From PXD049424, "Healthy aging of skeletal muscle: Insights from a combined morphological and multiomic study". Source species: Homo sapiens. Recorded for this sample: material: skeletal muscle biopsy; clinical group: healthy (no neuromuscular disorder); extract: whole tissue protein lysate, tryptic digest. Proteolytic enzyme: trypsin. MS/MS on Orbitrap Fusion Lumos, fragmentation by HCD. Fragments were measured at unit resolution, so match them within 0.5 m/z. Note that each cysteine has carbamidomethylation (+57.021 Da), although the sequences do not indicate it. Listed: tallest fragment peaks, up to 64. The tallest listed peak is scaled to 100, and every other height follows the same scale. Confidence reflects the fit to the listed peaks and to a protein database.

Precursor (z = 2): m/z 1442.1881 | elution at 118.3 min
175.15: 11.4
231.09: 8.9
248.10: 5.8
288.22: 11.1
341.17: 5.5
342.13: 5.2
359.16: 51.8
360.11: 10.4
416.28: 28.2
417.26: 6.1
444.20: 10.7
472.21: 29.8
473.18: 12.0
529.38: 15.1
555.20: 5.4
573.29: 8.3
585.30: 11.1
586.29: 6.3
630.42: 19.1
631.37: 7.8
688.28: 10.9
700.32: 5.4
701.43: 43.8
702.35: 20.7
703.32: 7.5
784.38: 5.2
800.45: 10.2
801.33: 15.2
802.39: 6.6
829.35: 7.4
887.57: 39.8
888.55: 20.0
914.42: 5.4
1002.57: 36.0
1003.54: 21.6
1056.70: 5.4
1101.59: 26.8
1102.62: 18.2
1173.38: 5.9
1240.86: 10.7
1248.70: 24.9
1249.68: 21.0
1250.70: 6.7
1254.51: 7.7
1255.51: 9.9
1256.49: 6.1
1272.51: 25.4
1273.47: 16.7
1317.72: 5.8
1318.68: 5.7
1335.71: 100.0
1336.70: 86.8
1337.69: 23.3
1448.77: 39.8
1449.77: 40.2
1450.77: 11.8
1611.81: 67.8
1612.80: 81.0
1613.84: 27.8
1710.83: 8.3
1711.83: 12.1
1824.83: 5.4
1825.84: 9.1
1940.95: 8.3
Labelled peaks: 175.15: y1, 231.09: b2, 288.22: y2, 341.17: b3-H2O, 359.16: b3, 360.11: b3 isotope, 416.28: y3, 417.26: y3 isotope, 444.20: a4, 472.21: b4, 473.18: b4 isotope, 529.38: y4, 585.30: b5, 630.42: y5, 631.37: y5 isotope, 700.32: b6, 701.43: y6, 702.35: y6 isotope, 800.45: y7, 801.33: a7, 829.35: b7, 887.57: y8, 888.55: y8 isotope, 1002.57: y9, 1003.54: y9 isotope, 1101.59: y10, 1102.62: y10 isotope, 1173.38: b10, 1248.70: y11, 1249.68: y11 isotope, 1254.51: b11-H2O, 1255.51: b11-NH3, 1256.49: b11-NH3 isotope, 1272.51: b11, 1273.47: b11 isotope, 1317.72: y12-H2O, 1335.71: y12, 1336.70: y12 isotope, 1448.77: y13, 1449.77: y13 isotope, 1611.81: y14, 1612.80: y14 isotope, 1710.83: y15
Match: DDQILDEDDNVYISFVDSVATLQIR
Est. probability: 0.90
Theoretical neutral mass: 2882.3822 Da
Mass error: -7.1 ppm
Intensity explained: 84%
Backbone bonds with an ion: 21 of 24
Source protein: Titin (TTN, Q8WZ42)
Position in protein: 6011-6035
Measured neutral mass: 2882.362 Da
Order not shown by the fragments: D8-N10